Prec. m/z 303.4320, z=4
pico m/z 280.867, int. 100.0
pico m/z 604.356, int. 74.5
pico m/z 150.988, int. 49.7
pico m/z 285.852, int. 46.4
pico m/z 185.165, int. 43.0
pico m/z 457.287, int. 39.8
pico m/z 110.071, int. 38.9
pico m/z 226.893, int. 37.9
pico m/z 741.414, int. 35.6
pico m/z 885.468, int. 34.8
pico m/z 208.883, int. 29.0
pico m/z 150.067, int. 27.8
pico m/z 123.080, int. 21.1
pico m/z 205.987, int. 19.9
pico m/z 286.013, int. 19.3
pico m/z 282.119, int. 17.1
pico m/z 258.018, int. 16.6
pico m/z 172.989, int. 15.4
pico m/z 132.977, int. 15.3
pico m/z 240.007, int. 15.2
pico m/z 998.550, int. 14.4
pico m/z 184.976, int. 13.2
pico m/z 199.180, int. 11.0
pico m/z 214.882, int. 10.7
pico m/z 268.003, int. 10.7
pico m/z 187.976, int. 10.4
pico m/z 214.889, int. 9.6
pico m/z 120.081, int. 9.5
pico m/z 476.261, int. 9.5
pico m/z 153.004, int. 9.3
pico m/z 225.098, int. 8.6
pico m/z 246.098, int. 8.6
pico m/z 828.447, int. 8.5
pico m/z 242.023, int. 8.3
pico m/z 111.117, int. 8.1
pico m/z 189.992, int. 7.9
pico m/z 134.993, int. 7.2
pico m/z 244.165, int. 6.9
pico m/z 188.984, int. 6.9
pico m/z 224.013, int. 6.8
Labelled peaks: 244.17 is y2, 457.29 is y4, 604.36 is y5, 741.41 is y6, 828.45 is y7, 885.47 is y8, 998.55 is y9, 185.17 is a2, 282.12 is int. GSH, 110.07 is imm(H), 120.08 is imm(F)
Candidate sequences:
1) VILGSHFGRPK, probability 99%
PTMs: none | Chemical formula: C56H91N17O13 | Precursor error: +0.6 ppm | Matched intensity: 37% | Bond coverage: 7 of 10 | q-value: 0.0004 | Protein: Phosphoglycerate kinase (pgk, P74421) | Species: Synechocystis sp. | Measured neutral mass: 1209.699 Da | Residues whose order the peaks leave open: V1-I2, G8-R9, P10-K11

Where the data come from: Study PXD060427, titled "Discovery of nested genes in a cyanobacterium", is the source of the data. Sample from Synechocystis sp. PCC 6803. The study combined ribosome profiling and deep proteomics to identify nested genes in the cyanobacterium Synechocystis sp. PCC 6803. FLAG-tagged proteins, including nested-gene products and their host-gene products, with sfGFP-FLAG as control, were expressed from a rhamnose-inducible plasmid and subjected to anti-FLAG co-immunoprecipitation in triplicate. The sample: strain: PCC 6803 wild type; material: cells; genotype: wild type carrying rhamnose-inducible FLAG-tagged protein plasmid; medium: CD medium, high-density cultivation; time: 24 h after rhamnose induction; extract: anti-FLAG co-immunoprecipitation eluate. Protein cleavage by trypsin. Spectra were acquired on Q Exactive HF. Processing: isotope clusters collapsed and converted to charge 1; other peaks left as measured.